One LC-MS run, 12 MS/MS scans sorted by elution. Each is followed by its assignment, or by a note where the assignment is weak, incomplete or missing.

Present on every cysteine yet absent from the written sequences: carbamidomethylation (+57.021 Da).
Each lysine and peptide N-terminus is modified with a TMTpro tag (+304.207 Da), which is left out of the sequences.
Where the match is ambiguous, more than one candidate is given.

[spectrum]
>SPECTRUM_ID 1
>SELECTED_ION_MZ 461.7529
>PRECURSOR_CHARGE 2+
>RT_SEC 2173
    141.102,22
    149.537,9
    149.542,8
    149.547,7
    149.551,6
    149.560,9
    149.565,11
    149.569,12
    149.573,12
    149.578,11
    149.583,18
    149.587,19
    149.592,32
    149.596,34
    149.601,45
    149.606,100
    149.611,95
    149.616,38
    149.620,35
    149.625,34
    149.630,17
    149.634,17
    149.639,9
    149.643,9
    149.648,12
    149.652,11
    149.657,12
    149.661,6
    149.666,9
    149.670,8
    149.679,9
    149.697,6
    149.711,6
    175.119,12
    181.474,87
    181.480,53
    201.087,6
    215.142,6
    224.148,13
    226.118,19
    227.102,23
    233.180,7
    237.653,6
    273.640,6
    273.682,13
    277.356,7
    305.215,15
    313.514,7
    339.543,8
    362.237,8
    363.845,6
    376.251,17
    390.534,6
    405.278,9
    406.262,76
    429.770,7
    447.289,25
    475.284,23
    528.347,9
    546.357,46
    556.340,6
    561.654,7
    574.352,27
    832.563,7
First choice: unknown

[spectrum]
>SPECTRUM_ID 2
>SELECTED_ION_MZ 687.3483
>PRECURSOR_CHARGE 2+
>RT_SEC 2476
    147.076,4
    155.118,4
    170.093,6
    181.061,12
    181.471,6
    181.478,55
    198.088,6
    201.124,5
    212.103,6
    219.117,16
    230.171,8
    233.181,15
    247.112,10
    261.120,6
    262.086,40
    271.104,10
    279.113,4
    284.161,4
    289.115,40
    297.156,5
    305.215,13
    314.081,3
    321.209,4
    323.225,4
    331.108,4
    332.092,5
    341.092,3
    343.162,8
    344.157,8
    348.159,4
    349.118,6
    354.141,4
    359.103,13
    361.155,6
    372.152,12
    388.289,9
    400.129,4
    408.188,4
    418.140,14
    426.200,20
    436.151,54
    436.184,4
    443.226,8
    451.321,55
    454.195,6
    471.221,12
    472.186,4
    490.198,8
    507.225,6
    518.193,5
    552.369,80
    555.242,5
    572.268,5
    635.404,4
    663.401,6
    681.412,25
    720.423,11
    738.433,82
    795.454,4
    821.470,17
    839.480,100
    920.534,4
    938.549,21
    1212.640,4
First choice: none found

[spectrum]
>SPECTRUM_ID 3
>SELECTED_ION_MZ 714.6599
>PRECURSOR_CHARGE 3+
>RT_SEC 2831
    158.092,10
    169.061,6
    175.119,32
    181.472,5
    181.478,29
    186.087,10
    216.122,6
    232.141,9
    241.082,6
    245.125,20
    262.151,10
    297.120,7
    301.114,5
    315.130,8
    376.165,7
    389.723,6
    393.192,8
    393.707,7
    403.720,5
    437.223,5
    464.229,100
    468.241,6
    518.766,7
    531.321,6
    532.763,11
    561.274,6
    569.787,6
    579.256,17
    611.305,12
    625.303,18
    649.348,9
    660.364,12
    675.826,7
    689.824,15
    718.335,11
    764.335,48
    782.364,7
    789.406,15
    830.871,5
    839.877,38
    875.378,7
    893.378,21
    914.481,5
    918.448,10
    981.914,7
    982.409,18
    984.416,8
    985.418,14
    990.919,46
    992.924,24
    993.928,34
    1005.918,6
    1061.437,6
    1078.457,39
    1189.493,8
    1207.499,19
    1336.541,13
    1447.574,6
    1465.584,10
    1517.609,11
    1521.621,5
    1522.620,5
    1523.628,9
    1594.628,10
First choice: SREEEEGQEGQDAMSR 99%
Mods: only the fixed ones
Calculated monoisotopic mass: 2140.9616 Da
Protein's organism: Mus musculus
Residues whose order the peaks leave open: S1-R2
Matched peaks: y(1)-NH3 at 158.092 | y(1) at 175.119 | internal GQ at 186.087 | y(2)-NH3 at 245.125 | y(2) at 262.151 | internal EGQ-H2O at 297.120 | internal GQD at 301.114 | internal EGQ at 315.130 | y(3)-NH3 at 376.165 | y(3) at 393.192 | b(4)++ at 403.720 | y(4) at 464.229 | b(5)++ at 468.241 | b(2)-NH3 at 531.321 | b(6)++ at 532.763 | b(7)++ at 561.274 | y(5) at 579.256 | b(8)++ at 625.303 | b(3)-NH3 at 660.364 | b(9)++ at 689.824 | b(10)++ at 718.335 | y(7) at 764.335 | b(11)++ at 782.364 | b(4)-NH3 at 789.406 | b(12)-H2O++ at 830.871 | b(12)++ at 839.877 | y(8) at 893.378 | b(5)-NH3 at 918.448 | y(10)-NH3 at 1061.437 | y(10) at 1078.457 | y(11)-H2O at 1189.493 | y(11) at 1207.499 | y(12) at 1336.541 | y(13)-H2O at 1447.574 | y(13) at 1465.584 | y(14) at 1594.628

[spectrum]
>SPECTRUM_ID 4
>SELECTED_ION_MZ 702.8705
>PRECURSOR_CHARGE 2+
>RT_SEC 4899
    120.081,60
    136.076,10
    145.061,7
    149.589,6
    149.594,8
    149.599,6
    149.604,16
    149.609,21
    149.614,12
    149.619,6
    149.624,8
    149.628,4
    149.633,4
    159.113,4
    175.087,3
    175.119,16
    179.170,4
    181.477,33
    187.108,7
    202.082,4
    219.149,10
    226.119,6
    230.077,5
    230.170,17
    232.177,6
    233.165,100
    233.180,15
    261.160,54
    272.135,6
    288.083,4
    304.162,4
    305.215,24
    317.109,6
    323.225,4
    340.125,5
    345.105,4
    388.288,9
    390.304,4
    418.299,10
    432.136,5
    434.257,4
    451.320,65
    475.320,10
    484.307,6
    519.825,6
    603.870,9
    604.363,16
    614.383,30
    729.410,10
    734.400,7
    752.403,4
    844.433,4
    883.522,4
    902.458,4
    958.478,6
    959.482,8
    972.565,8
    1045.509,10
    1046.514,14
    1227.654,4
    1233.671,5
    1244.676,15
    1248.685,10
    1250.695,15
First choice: unassigned

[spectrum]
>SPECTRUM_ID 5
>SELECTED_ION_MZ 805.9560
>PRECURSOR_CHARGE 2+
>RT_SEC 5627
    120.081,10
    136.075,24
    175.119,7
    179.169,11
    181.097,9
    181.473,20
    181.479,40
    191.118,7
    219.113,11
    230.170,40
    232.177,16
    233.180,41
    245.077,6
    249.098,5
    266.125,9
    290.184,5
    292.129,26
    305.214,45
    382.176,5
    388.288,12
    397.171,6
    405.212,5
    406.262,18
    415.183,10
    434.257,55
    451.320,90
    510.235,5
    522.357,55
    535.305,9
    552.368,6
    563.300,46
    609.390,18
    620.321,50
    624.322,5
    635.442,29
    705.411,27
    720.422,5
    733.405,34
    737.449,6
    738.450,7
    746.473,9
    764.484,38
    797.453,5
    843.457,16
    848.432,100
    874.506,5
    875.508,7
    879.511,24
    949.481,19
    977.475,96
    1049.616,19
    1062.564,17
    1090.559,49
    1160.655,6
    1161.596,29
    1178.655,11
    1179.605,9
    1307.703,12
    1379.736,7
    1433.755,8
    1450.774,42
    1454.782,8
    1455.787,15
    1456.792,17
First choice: unknown
Part of the spectrum fits: EEGIDELAK (2+, m/z 806.46): y(1) at 451.320 | y(2) at 522.357 | b(2) at 563.300 | b(3) at 620.321 | y(3) at 635.442 | b(4) at 733.405 | y(4) at 764.484 | b(5) at 848.432 | y(5) at 879.511 | b(6) at 977.475 | y(7) at 1049.616 | b(7) at 1090.559 | b(8) at 1161.596 | y(8) at 1178.655

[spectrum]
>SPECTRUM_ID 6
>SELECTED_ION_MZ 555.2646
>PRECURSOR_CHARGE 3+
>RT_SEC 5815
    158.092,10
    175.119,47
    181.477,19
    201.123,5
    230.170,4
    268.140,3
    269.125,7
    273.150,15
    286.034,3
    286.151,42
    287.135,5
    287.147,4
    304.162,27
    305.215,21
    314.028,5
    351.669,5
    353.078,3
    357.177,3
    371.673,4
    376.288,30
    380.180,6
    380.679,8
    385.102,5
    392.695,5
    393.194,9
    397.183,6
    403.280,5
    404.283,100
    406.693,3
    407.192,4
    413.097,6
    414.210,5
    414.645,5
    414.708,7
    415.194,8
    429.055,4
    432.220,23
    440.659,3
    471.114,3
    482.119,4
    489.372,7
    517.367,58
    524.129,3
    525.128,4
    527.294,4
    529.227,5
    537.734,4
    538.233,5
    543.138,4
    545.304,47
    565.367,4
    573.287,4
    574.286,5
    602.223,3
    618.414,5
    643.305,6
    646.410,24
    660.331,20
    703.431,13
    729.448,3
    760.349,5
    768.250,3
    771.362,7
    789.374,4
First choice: none found

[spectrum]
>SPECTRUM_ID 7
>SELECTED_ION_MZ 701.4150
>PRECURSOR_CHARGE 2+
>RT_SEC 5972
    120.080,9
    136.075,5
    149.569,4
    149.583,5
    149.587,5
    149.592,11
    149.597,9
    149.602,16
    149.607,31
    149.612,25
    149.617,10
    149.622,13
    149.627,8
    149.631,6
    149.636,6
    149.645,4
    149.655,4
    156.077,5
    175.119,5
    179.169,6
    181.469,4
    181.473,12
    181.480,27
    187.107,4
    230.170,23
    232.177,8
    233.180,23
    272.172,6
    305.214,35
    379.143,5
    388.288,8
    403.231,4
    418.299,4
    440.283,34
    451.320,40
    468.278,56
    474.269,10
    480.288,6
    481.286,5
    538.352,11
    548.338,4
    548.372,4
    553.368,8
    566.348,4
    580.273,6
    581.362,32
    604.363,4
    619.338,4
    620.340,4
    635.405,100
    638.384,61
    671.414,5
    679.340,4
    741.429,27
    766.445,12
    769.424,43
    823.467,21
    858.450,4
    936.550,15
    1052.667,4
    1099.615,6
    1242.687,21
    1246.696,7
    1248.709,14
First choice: not identified

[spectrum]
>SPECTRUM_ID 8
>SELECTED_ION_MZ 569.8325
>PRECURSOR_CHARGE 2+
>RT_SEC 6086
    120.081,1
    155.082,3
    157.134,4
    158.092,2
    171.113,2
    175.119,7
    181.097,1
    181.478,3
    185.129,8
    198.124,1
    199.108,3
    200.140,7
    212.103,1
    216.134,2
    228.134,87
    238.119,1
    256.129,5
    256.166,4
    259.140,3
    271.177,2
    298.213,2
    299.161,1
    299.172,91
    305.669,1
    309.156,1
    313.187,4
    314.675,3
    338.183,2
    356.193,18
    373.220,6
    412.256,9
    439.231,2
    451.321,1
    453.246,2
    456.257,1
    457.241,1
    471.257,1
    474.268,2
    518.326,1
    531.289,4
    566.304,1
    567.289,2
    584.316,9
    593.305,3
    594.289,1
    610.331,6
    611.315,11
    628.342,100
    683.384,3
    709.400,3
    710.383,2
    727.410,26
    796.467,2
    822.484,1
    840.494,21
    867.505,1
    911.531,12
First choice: no reliable match

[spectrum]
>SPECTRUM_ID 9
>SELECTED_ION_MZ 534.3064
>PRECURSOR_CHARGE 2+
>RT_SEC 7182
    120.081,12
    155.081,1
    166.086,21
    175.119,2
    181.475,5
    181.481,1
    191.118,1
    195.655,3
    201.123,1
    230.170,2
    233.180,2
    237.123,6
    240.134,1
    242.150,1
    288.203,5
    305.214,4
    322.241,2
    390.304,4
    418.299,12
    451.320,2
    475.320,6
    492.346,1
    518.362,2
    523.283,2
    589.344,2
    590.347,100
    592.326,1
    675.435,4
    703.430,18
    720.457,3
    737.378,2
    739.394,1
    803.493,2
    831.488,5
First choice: unassigned

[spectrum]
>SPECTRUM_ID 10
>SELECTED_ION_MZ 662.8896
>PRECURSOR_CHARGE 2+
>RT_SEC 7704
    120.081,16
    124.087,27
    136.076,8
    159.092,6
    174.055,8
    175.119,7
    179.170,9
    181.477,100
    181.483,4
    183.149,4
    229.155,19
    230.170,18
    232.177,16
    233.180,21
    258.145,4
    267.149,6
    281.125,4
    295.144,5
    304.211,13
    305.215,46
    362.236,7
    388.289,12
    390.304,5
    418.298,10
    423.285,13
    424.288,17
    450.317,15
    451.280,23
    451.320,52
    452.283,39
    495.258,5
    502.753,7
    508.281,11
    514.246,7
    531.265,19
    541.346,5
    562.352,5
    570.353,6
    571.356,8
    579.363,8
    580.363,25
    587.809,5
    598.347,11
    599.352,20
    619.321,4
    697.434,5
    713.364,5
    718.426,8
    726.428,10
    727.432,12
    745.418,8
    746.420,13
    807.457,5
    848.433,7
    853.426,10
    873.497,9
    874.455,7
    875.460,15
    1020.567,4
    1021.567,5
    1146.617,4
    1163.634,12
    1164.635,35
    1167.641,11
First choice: none found

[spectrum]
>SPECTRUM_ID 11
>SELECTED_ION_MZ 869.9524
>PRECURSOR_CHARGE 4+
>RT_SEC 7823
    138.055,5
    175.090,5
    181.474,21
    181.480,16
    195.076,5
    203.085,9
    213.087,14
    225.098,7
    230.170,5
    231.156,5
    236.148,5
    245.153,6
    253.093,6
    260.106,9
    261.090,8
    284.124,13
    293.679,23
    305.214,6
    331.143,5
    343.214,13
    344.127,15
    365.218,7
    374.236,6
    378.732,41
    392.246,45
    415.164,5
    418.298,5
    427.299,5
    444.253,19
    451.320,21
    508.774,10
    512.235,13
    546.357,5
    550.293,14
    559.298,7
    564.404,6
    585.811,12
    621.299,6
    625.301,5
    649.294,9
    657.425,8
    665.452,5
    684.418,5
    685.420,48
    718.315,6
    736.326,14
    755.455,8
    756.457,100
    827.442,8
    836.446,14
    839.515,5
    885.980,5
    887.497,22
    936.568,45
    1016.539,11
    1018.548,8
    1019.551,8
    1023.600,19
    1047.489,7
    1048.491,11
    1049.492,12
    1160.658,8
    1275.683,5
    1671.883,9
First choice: SPPVAMETASTGMAAVPDALDHSPSSTLK 99%
Mods: only the fixed ones
Calculated monoisotopic mass: 3475.7824 Da
Protein's organism: Mus musculus
Residues whose order the peaks leave open: P2-V4, T8-A15, P17-D21
Matched peaks: internal AM-CO at 175.090 | internal AM at 203.085 | internal PD at 213.087 | internal HS at 225.098 | internal DH at 253.093 | internal GMA at 260.106 | internal ME at 261.090 | internal PDA at 284.124 | tag ion at 305.214 | internal GMAA at 331.143 | internal PPVA at 365.218 | b(1) at 392.246 | y(1) at 451.320 | internal PDALD at 512.235 | y(2) at 564.404 | internal PPVAME at 625.301 | internal PDALDH at 649.294 | a(4) at 657.425 | y(3) at 665.452 | b(4) at 685.420 | b(5) at 756.457 | y(13)-H2O++ at 827.442 | y(13)++ at 836.446 | y(5) at 839.515 | y(14)++ at 885.980 | b(6) at 887.497 | y(6) at 936.568 | b(7) at 1016.539 | y(7) at 1023.600 | y(8) at 1160.658 | y(13) at 1671.883

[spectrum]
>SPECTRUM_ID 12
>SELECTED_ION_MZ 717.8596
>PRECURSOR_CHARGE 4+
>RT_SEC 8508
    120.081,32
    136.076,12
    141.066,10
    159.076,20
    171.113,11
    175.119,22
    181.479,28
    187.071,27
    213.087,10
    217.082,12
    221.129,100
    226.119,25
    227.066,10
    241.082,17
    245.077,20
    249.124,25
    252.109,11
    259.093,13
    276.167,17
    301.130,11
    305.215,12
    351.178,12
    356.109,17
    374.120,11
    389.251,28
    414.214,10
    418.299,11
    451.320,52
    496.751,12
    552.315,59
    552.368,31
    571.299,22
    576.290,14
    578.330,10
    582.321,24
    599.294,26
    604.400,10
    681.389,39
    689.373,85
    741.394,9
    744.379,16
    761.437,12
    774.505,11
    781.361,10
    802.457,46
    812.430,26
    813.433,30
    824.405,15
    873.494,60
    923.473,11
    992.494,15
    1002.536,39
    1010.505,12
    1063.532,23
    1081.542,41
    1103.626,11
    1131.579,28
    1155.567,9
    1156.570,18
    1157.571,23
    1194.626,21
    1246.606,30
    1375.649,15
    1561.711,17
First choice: unknown

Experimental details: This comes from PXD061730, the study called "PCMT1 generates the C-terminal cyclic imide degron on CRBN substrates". The study's record names Homo sapiens and Mus musculus. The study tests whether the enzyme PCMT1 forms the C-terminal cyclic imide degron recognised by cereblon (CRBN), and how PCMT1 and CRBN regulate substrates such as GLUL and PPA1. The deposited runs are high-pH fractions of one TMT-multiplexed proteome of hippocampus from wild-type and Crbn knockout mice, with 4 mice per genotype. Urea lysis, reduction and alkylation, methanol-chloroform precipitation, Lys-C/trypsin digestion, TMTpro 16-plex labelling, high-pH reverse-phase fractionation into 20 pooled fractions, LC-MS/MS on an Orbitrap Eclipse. Sample details: run type: fraction series; material: hippocampus; tmt channels: wild type and Crbn knockout mice (4 each); fraction: 7. The proteins had been digested by trypsin. Data were collected with HCD fragmentation on Orbitrap Eclipse.